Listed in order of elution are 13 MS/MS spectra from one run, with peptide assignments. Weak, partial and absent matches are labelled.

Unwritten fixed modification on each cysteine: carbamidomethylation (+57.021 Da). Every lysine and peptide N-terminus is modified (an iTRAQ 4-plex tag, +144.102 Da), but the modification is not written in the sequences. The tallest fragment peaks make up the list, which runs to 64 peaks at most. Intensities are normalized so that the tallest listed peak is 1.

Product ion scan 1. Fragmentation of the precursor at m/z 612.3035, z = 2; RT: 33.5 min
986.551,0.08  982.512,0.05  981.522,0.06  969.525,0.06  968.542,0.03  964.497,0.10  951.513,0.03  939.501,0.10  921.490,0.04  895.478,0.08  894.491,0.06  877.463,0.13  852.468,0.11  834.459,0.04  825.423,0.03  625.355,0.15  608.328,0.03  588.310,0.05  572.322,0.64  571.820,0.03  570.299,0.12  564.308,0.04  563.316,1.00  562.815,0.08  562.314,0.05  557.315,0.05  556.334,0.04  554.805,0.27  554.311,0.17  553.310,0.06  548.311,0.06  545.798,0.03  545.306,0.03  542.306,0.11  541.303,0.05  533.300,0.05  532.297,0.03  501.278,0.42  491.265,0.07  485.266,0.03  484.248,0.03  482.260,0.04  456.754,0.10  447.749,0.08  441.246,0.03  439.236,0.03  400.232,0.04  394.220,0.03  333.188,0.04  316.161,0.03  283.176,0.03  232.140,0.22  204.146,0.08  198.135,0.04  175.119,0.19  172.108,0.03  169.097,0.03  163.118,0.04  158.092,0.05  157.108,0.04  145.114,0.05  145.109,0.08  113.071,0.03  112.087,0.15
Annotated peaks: y1 +R at 175.12 | y3 +TG at 333.19 | y5 +PA at 501.28 | b1 +S at 232.14 | b3 +PA at 400.23 | b4 +R at 556.33 | y1-H2O at 157.11 | y1-NH3 at 158.09 | y3-NH3 at 316.16 | y5-NH3 at 484.25 | y6-H3PO4 at 570.30 | b5-H3PO4 at 625.36 | b8-H3PO4 at 894.49 | b8-H3PO4^2 at 447.75 | b9-H3PO4 at 951.51 | a1 at 204.15 | prec-H3PO4^2 at 563.32 | PA internal at 169.10 | imm. R-NH3 at 112.09 | cleaved tag at 145.11
ID: SPARS(ph)PATGR
Confidence: very strong
PTMs: phosphorylation on S5; Error: -1.4 ppm; Backbone bonds with an ion: 6 of 9; Organism: Mus musculus

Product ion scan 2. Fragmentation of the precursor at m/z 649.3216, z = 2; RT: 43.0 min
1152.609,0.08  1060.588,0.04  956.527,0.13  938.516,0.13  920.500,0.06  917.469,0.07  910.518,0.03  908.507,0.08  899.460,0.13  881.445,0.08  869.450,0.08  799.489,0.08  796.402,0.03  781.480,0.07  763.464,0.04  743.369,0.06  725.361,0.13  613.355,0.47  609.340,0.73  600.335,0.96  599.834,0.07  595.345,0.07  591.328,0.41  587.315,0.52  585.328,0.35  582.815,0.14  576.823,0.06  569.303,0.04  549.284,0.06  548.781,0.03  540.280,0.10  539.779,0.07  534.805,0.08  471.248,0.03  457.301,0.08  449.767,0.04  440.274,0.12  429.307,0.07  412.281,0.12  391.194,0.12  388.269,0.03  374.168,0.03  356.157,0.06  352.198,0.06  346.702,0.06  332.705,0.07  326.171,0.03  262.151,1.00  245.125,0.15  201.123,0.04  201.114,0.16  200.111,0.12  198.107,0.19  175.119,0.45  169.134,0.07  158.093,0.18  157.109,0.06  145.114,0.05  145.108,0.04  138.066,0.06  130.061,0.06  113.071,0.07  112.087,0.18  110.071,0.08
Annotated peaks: y1 +R at 175.12 | y2 +S at 262.15 | y3 +E at 391.19 | y5 +PV at 587.32 | b3 +RGV at 457.30 | y1-H2O at 157.11 | y1-NH3 at 158.09 | y2-NH3 at 245.13 | y3-NH3 at 374.17 | y5-H2O at 569.30 | y7-H3PO4 at 743.37 | y9-H3PO4 at 899.46 | b3-NH3 at 440.27 | b5-H3PO4 at 613.36 | b8-H3PO4 at 938.52 | a3 at 429.31 | prec-H3PO4^2 at 600.34 | PVE internal at 326.17 | imm. R-NH3 at 112.09 | cleaved tag at 145.11
ID: RGVSS(ph)PVESR
Confidence: very strong
PTMs: phosphorylation on S5; Error: -1.7 ppm; Backbone bonds with an ion: 5 of 9; Organism: Mus musculus

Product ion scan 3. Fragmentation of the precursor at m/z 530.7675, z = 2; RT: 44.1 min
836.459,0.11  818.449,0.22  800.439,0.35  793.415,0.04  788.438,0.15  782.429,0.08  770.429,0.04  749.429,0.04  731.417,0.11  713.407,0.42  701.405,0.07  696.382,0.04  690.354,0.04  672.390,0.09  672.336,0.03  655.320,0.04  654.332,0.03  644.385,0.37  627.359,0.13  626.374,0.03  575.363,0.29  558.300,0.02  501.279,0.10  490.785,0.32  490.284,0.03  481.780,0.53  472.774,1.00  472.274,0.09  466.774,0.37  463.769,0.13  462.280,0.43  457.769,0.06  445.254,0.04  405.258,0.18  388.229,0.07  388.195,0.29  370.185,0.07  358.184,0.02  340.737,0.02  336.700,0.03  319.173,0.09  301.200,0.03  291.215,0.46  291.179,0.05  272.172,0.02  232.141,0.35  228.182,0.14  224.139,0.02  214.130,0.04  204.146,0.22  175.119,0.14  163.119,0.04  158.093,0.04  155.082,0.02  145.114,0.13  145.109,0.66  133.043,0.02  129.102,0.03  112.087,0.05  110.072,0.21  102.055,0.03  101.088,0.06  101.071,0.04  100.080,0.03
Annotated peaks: y1 +K at 291.22 | y2 +N at 405.26 | y3 +G at 462.28 | y4 +L at 575.36 | b1 +S at 232.14 | b2 +S at 319.17 | y2-NH3 at 388.23 | y3-NH3 at 445.25 | y5-H3PO4 at 644.39 | y6-H3PO4 at 731.42 | b3-H3PO4 at 388.20 | b4-H3PO4 at 501.28 | b5-H3PO4 at 558.30 | a1 at 204.15 | a2 at 291.18 | prec-H3PO4^2 at 481.78 | cleaved tag at 145.11
ID: SSS(ph)LGNK
Confidence: very strong
PTMs: phosphorylation on S3; Error: -0.1 ppm; Backbone bonds with an ion: 6 of 6; Organism: Mus musculus

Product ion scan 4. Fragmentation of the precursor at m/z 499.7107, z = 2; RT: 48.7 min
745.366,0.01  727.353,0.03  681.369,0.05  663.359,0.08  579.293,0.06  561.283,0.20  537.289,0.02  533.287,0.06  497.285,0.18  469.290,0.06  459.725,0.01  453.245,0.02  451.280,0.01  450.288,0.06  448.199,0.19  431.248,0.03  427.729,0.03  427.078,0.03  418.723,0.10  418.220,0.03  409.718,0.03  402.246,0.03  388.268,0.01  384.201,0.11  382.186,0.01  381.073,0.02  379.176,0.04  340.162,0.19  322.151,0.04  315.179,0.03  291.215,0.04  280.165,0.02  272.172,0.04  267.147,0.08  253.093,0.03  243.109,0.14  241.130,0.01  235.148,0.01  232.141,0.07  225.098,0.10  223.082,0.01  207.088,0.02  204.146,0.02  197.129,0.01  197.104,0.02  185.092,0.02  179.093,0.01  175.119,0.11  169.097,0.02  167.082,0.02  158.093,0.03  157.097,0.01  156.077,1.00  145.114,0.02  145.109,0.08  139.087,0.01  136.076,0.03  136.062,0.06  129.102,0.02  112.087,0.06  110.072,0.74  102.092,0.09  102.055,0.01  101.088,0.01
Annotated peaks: y1 +H at 156.08 | y2 +S at 243.11 | y3 +P at 340.16 | y4 +L at 453.25 | b1 +S at 232.14 | b2 +M(ox) at 379.18 | y2-H2O at 225.10 | y3-H2O at 322.15 | b2-CH4SO at 315.18 | b3-H3PO4 at 448.20 | b4-H3PO4 at 561.28 | b6-H3PO4 at 745.37 | a1 at 204.15 | PS-CO internal at 157.10 | PS-H2O internal at 167.08 | PS internal at 185.09 | imm. H at 110.07 | cleaved tag at 145.11
ID: SM(ox)S(ph)LPSH
Confidence: very strong
PTMs: oxidation on M2 and phosphorylation on S3; Error: +0.7 ppm; Backbone bonds with an ion: 6 of 6; Organism: Mus musculus

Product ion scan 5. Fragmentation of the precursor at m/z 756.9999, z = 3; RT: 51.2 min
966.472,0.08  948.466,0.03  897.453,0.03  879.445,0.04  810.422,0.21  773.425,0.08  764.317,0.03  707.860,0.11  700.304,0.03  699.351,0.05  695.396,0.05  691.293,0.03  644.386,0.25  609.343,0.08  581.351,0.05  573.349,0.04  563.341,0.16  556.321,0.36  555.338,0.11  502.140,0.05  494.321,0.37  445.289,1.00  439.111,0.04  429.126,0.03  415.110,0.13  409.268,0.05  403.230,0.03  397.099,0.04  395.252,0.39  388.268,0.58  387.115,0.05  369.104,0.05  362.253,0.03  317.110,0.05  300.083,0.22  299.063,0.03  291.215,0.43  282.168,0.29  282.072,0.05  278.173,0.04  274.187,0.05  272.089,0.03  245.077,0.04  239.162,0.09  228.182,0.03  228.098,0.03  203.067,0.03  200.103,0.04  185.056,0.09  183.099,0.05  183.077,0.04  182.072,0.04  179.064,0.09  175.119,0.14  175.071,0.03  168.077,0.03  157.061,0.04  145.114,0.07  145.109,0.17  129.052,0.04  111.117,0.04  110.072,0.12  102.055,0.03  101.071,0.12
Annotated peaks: y1 +K at 291.22 | y2 +P at 388.27 | y3 +G at 445.29 | y4 +Q at 573.35 | y5 +A at 644.39 | y6 +E at 773.43 | b1 +H at 282.17 | b2 +I at 395.25 | b3 +V at 494.32 | b4 +S at 581.35 | b5 +N at 695.40 | b6 +D at 810.42 | b7 +S at 897.45 | y1-NH3 at 274.19 | y4-H2O at 555.34 | y4-NH3 at 556.32 | b4-H2O at 563.34 | b7-H2O at 879.45 | b8-H2O at 966.47 | b13-H3PO4^2 at 764.32 | SS-H2O internal at 157.06 | SS internal at 175.07 | DS-H2O internal at 185.06 | AQ internal at 200.10 | DS internal at 203.07 | DE internal at 245.08 | SND internal at 317.11 | imm. Q at 101.07 | imm. E at 102.06 | imm. H at 110.07 | cleaved tag at 145.11
ID: HIVSNDSSDS(ph)DDEAQGPK
Confidence: weak
Close rivals: HIVSNDSS(ph)DSDDEAQGPK (weak)
Too few site-determining ions to place the modification firmly.
Organism: Mus musculus

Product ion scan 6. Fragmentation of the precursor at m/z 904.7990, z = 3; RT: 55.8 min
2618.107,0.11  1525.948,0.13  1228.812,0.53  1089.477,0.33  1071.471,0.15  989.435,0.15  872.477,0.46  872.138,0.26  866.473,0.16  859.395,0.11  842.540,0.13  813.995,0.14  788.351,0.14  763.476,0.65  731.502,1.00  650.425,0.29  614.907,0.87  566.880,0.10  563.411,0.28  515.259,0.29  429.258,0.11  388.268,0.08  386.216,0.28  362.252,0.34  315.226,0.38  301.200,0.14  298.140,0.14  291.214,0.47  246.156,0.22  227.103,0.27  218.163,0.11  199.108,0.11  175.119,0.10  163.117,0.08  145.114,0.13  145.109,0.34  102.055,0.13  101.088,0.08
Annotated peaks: y1 +K at 291.21 | y2 +K at 563.41 | y4 +PA at 731.50 | y7 +PKQ at 1228.81 | y7^2 at 614.91 | y8^2 +A at 650.43 | y10 +PE at 1525.95 | y10^2 at 763.48 | y11^2 +T at 814.00 | b1 +T at 246.16 | y5-NH3 at 842.54 | b3-H3PO4 at 386.22 | b4-H3PO4 at 515.26 | b7-H3PO4 at 788.35 | b8-H3PO4 at 859.40 | b10-H3PO4 at 1089.48 | a1 at 218.16 | prec-H3PO4^3 at 872.14 | TP internal at 199.11 | PE internal at 227.10 | PEA internal at 298.14 | imm. E at 102.06 | cleaved tag at 145.11 | prec-H3PO4^3 13C at 872.48
ID: TAS(ph)EGSEAETPEAPKQPAKK
Confidence: strong
PTMs: phosphorylation on S3; Error: -4.2 ppm; Backbone bonds with an ion: 8 of 19; Organism: Mus musculus

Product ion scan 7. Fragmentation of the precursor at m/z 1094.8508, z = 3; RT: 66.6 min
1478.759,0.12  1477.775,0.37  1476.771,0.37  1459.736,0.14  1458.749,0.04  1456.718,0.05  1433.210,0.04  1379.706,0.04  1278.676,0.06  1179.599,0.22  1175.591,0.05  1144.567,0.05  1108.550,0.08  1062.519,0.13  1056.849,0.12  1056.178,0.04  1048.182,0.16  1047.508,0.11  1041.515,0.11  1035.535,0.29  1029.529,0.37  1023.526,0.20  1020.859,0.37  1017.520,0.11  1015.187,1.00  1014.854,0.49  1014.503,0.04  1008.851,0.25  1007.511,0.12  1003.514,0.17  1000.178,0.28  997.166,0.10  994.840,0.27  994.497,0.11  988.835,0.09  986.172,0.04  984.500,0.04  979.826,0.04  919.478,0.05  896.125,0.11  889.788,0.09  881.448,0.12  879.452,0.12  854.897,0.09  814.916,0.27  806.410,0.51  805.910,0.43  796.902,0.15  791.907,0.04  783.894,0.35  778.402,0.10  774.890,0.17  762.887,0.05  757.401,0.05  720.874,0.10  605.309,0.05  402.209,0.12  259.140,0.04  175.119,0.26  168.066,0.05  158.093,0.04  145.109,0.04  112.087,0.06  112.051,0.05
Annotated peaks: y1 +R at 175.12 | y8 at 778.40 | y9 +T at 879.45 | y10 +Q at 1007.51 | y11 +T at 1108.55 | y12 +A at 1179.60 | y13 +V at 1278.68 | y14 +T at 1379.71 | y15 +P at 1476.77 | y1-NH3 at 158.09 | y2-NH3 at 259.14 | y15-H2O at 1458.75 | y15-NH3 at 1459.74 | b3-H3PO4 at 402.21 | b10-H3PO4 at 984.50 | b15-H3PO4^2 at 720.87 | b17-H3PO4^2 at 854.90 | imm. R-NH3 at 112.09 | cleaved tag at 145.11 | y15 13C at 1477.78
ID: S(ph)TSPTRGGGGSAAARTS(ph)PTVATQTGASVTSTR
Confidence: weak
Close rivals: STS(ph)PTRGGGGSAAARTS(ph)PTVATQTGASVTSTR (very weak); ST(ph)SPTRGGGGSAAARTS(ph)PTVATQTGASVTSTR (very weak)
Too few site-determining ions to place the modification firmly.

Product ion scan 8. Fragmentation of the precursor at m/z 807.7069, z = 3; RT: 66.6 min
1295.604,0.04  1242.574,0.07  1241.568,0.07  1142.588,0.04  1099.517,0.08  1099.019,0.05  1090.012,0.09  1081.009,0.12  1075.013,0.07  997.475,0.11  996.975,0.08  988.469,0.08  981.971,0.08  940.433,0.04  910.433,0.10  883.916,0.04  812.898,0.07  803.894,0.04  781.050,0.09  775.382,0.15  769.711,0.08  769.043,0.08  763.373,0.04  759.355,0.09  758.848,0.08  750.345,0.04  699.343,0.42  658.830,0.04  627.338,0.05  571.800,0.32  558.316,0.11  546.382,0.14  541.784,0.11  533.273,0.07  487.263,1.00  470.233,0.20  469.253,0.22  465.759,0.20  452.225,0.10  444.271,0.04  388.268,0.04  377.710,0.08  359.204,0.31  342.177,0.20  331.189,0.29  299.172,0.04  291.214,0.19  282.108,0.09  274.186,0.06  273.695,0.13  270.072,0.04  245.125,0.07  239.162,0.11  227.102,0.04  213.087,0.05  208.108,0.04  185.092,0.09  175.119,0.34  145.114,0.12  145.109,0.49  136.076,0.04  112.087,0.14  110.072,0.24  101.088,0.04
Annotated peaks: y1 +R at 175.12 | y3 +PS at 359.20 | y4 +Q at 487.26 | y6 +PD at 699.34 | b1 +W at 331.19 | b2 +L at 444.27 | b3 +N at 558.32 | b8^2 at 541.78 | y2-NH3 at 245.13 | y3-NH3 at 342.18 | y4-H2O at 469.25 | y4-NH3 at 470.23 | y12-H3PO4 at 1241.57 | y18-H3PO4^2 at 940.43 | y19-H3PO4^2 at 996.98 | b4-H2O at 627.34 | b8-NH3^2 at 533.27 | b14-H3PO4^2 at 812.90 | b19-H3PO4^2 at 1075.01 | PS internal at 185.09 | PD internal at 213.09 | LNSH internal at 452.23 | imm. H at 110.07 | imm. R-NH3 at 112.09 | cleaved tag at 145.11 | y19-H3PO4^2 13C at 997.48 | y12-H3PO4 13C at 1242.57
ID: WLNSHSGRPSTTSS(ph)PDQPSR
Confidence: moderate
Close rivals: WLNSHSGRPSTTS(ph)SPDQPSR (very weak)
Too few site-determining ions to place the modification firmly.

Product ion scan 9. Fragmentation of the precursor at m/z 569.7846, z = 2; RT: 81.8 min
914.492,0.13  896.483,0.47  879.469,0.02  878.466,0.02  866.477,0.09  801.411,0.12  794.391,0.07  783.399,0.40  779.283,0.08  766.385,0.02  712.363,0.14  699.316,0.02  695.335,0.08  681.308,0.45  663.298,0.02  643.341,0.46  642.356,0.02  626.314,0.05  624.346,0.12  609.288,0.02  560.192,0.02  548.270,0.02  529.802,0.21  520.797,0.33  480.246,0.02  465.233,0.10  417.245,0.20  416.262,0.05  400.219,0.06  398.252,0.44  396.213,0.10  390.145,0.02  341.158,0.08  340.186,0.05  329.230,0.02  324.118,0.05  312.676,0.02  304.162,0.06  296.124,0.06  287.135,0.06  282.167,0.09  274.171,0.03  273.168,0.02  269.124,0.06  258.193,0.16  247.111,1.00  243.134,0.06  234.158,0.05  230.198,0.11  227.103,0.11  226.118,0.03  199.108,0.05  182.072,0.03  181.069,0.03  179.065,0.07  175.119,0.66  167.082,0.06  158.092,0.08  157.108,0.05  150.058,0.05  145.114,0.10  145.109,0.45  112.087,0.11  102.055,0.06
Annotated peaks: y1 +R at 175.12 | y2 +E at 304.16 | y3 +L at 417.25 | y5 +PE at 643.34 | b1 +L at 258.19 | b2 +A at 329.23 | y1-H2O at 157.11 | y1-NH3 at 158.09 | y2-NH3 at 287.14 | y3-NH3 at 400.22 | y5-NH3 at 626.31 | y6-H3PO4 at 712.36 | y7-H3PO4 at 783.40 | b3-H3PO4 at 398.25 | b5-H3PO4 at 624.35 | b7-H3PO4 at 866.48 | a1 at 230.20 | prec-H3PO4^2 at 520.80 | PE-CO internal at 199.11 | PE internal at 227.10 | EL internal at 243.13 | PEL internal at 340.19 | imm. E at 102.06 | imm. R-NH3 at 112.09 | cleaved tag at 145.11
ID: LAS(ph)PELER
Confidence: very strong
PTMs: phosphorylation on S3; Error: -0.6 ppm; Backbone bonds with an ion: 6 of 7

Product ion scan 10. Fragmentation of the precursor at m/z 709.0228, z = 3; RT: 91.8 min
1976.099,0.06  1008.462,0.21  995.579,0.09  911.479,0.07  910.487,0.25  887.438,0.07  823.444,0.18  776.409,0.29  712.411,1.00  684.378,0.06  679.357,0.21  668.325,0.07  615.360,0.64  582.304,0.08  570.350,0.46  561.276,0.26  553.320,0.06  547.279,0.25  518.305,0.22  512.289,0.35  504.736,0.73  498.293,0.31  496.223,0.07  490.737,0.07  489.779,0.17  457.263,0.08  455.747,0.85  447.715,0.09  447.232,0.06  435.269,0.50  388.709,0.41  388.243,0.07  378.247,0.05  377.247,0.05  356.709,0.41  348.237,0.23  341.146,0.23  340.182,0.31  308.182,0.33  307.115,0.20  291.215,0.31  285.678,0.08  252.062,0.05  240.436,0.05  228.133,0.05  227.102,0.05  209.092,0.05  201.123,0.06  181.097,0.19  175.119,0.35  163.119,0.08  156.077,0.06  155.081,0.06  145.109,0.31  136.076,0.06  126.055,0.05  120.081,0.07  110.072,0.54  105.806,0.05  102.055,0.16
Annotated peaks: y1 +K at 291.22 | y2 +G at 348.24 | y3 +S at 435.27 | y4 +M(ox) at 582.30 | y5 +P at 679.36 | y5^2 at 340.18 | y6 +P at 776.41 | y6^2 at 388.71 | b2 +SR at 388.24 | b4 +S(ph)L at 668.33 | b6^2 +PE at 447.72 | b7 +N at 1008.46 | b7^2 at 504.74 | b8^2 +I at 561.28 | y4-CH4SO at 518.31 | y5-CH4SO at 615.36 | y5-CH4SO^2 at 308.18 | y6-CH4SO at 712.41 | y6-CH4SO^2 at 356.71 | y7-H2O at 887.44 | b3-H3PO4 at 457.26 | b4-H3PO4 at 570.35 | b4-H3PO4^2 at 285.68 | b7-H3PO4 at 910.49 | b7-H3PO4^2 at 455.75 | b7-NH3^2 at 496.22 | b8-H3PO4^2 at 512.29 | PE-H2O internal at 209.09 | PE internal at 227.10 | NI internal at 228.13 | PEN internal at 341.15 | imm. E at 102.06 | cleaved tag at 145.11
ID: SRS(ph)LPENIVEPPM(ox)SGK
Confidence: strong
PTMs: phosphorylation on S3 and oxidation on M13; Error: -3.0 ppm; Backbone bonds with an ion: 11 of 15; Organism: Mus musculus

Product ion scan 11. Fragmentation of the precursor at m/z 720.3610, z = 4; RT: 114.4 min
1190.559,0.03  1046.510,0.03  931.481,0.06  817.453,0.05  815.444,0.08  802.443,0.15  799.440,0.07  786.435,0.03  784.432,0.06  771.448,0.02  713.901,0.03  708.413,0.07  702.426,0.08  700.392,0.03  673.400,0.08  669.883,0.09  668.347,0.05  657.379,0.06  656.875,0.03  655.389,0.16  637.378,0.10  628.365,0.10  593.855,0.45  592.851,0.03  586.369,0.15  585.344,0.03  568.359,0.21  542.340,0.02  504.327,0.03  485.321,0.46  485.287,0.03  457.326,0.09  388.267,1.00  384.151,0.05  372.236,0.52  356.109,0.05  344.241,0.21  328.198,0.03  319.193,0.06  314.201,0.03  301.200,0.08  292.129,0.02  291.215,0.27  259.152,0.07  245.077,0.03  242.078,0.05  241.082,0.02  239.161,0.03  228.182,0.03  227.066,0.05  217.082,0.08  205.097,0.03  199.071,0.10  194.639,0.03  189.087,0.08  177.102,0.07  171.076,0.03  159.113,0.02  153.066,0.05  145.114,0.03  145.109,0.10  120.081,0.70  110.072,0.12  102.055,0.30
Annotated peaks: y1 +K at 291.22 | y2 +P at 388.27 | y2^2 at 194.64 | y5 +NSL at 702.43 | y6 +D at 817.45 | y8^2 +PK at 593.86 | b2 +GG at 259.15 | b3 +L at 372.24 | b4 +L at 485.32 | b5 +T at 586.37 | b6 +S at 673.40 | b7 +E at 802.44 | b8 +E at 931.48 | b9 +D at 1046.51 | b11 +SG at 1190.56 | y6-H2O at 799.44 | y8-NH3^2 at 585.34 | y9-H3PO4^2 at 628.37 | y9-H2O^2 at 668.35 | b5-H2O at 568.36 | b6-H2O at 655.39 | b7-H2O at 784.43 | a3 at 344.24 | a4 at 457.33 | TS-H2O internal at 171.08 | GF-CO internal at 177.10 | TS internal at 189.09 | SE-H2O internal at 199.07 | GF internal at 205.10 | SE internal at 217.08 | ED-H2O internal at 227.07 | ED internal at 245.08 | SGF internal at 292.13 | PKD internal at 485.29 | imm. E at 102.06 | imm. F at 120.08 | cleaved tag at 145.11
ID: GGLLTSEEDSGFSTS(ph)PKDNSLPK
Confidence: moderate
Close rivals: GGLLTSEEDSGFS(ph)TSPKDNSLPK (very weak)
Too few site-determining ions to place the modification firmly.

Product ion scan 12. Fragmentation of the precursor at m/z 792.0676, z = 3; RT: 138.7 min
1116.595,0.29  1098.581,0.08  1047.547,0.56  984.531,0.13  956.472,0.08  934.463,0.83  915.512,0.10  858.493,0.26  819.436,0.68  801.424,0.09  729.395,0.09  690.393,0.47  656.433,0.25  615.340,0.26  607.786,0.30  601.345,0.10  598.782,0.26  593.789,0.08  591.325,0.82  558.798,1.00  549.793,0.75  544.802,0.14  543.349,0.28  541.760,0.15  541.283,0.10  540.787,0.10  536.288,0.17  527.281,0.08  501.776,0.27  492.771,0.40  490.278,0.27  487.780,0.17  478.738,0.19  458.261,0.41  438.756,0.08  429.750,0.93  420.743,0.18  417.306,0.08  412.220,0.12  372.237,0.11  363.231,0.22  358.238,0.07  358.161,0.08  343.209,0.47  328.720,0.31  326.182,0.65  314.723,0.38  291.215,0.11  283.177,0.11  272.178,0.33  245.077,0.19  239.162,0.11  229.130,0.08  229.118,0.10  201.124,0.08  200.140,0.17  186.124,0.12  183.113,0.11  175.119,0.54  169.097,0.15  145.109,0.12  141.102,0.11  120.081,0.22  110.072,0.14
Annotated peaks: y1 +R at 175.12 | y3 +PA at 343.21 | y4 +F at 490.28 | y5 +T at 591.33 | y6 +V at 690.39 | y7 +E at 819.44 | y8 +D at 934.46 | y9 +L at 1047.55 | b1 +K at 417.31 | b6 at 956.47 | b6^2 at 478.74 | b9^2 +GSN at 607.79 | y2-NH3 at 229.13 | y3-NH3 at 326.18 | y7-H2O at 801.42 | b3-H3PO4 at 543.35 | b3-H3PO4^2 at 272.18 | b4-H3PO4 at 656.43 | b4-H3PO4^2 at 328.72 | b5-H3PO4^2 at 372.24 | b5-H2O^2 at 412.22 | b6-H3PO4 at 858.49 | b6-H3PO4^2 at 429.75 | b7-H3PO4 at 915.51 | b7-H3PO4^2 at 458.26 | b8-H3PO4^2 at 501.78 | b8-H2O^2 at 541.76 | b9-H3PO4 at 1116.60 | b9-H3PO4^2 at 558.80 | b9-H2O^2 at 598.78 | b10-H3PO4^2 at 615.34 | b12-H3PO4^2 at 729.40 | PA-CO internal at 141.10 | PA internal at 169.10 | IS-H2O internal at 183.11 | IS internal at 201.12 | LD internal at 229.12 | DE internal at 245.08 | LDE internal at 358.16 | imm. F at 120.08 | cleaved tag at 145.11
ID: KGS(ph)ISDGSNILDEVTFPAR
Confidence: very strong
PTMs: phosphorylation on S3; Error: -0.5 ppm; Backbone bonds with an ion: 11 of 18; Organism: Mus musculus

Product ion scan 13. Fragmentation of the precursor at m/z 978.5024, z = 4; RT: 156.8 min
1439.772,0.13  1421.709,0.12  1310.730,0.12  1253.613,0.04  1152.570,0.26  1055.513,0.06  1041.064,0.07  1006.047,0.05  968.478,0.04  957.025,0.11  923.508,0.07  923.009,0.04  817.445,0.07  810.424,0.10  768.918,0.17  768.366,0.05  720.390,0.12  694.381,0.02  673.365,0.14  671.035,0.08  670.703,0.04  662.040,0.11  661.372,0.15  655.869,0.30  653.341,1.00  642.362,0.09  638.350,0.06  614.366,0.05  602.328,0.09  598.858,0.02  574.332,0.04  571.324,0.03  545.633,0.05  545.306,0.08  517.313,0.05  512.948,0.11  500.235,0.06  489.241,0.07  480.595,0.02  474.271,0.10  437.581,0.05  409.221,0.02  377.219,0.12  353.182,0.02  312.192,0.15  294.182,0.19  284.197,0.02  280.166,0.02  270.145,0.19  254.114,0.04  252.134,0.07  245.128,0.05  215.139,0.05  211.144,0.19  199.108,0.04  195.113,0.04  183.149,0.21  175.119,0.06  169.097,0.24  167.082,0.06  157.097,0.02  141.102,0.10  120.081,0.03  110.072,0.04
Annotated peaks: y1 +R at 175.12 | y3 +FS at 409.22 | y5 +PF at 653.34 | y6 +D at 768.37 | y8 +SL at 968.48 | y9 +S at 1055.51 | y10 +P at 1152.57 | y11 +T at 1253.61 | y13 +PA at 1421.71 | b3 +ESQ at 489.24 | b4 +L at 602.33 | b5 +A at 673.37 | b6 +H at 810.42 | b7 +I at 923.51 | b9 +KD at 1310.73 | b9^2 at 655.87 | b9^3 at 437.58 | b10 +E at 1439.77 | b10^2 at 720.39 | b10^3 at 480.60 | b11^2 +P at 768.92 | b11^3 at 512.95 | b12^2 +P at 817.45 | y2-NH3 at 245.13 | b15-H3PO4^2 at 957.03 | b17-H3PO4^2 at 1041.06 | a4 at 574.33 | PA-CO internal at 141.10 | PA internal at 169.10 | PL-CO internal at 183.15 | PP internal at 195.11 | TP internal at 199.11 | PL internal at 211.14 | LT internal at 215.14 | TPA-H2O internal at 252.13 | TPA internal at 270.15 | PLT-H2O internal at 294.18 | PLT internal at 312.19 | PSSLD internal at 500.24 | imm. H at 110.07 | imm. F at 120.08
ID: ESQLAHIKDEPPPLS(ph)PAPLTPATPSSLDPFFSR
Confidence: strong
PTMs: phosphorylation on S15; Error: +0.2 ppm; Backbone bonds with an ion: 18 of 32; Organism: Mus musculus

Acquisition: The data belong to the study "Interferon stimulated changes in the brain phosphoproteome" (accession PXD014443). Source organism: Mus musculus. The study asks how type I interferon (IFN-α) changes protein phosphorylation in the brain. Primary mouse microglia and astrocytes were treated with IFN-α for 0, 5, 15 and 30 min, and cerebella of transgenic GIFN39 mice with brain-targeted IFN-α production were compared with wild-type mice. Conditions were multiplexed with isobaric labels, and peptides were split into phospho-enriched and non-phosphorylated populations with HILIC fractionation. Enzymatic digestion was performed using trypsin. Instrument of acquisition: Q Exactive.